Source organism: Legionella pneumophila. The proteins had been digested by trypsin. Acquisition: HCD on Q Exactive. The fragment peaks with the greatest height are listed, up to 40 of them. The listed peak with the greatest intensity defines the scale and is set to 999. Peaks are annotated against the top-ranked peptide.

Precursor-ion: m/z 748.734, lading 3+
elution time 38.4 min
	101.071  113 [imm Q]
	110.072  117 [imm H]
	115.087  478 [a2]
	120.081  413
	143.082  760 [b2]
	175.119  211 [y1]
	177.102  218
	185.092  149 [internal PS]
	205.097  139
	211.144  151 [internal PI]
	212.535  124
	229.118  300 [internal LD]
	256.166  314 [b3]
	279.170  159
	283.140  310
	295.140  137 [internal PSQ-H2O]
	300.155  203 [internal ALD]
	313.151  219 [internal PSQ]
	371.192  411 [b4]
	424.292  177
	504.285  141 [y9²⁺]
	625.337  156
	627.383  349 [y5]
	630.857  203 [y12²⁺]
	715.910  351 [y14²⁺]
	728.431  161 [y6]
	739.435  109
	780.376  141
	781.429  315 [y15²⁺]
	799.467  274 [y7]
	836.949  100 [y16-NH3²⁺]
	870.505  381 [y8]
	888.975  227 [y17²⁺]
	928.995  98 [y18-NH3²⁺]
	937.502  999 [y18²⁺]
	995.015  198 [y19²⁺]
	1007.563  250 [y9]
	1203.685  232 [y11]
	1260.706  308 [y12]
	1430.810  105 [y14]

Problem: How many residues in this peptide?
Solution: The peptide is 22 residues long.

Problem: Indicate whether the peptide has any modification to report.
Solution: No modification to report.

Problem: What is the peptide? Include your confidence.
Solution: AALDPSQMGLGPVHAATPILER (almost certain, 99%)